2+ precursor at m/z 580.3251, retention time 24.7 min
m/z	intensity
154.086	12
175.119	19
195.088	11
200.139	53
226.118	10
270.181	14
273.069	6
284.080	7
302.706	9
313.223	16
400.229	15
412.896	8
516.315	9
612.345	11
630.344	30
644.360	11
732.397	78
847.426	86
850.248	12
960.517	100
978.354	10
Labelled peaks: {"175.119": "y1 +R", "732.397": "y7", "847.426": "y8 +D", "960.517": "y9 +I", "200.139": "b2 +AK", "313.223": "b3 +I"}
Peptide call: AKIDGTATLNR
Confidence in the match: 90%
Formula: C48H86N16O17
Monoisotopic mass: 1158.6357 Da
Intensity explained: 67%
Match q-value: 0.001
Protein's organism: Salmo salar
Residues the ladder does not order: A1-K2, G5-N10

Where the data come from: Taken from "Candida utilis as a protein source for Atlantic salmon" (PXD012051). This one is from Salmo salar. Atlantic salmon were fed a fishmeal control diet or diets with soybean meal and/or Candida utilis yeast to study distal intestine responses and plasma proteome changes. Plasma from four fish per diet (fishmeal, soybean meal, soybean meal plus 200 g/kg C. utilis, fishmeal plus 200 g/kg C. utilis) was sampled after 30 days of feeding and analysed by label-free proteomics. The sample: material: blood plasma. enzyme=trypsin. Analysis was carried out on Q Exactive.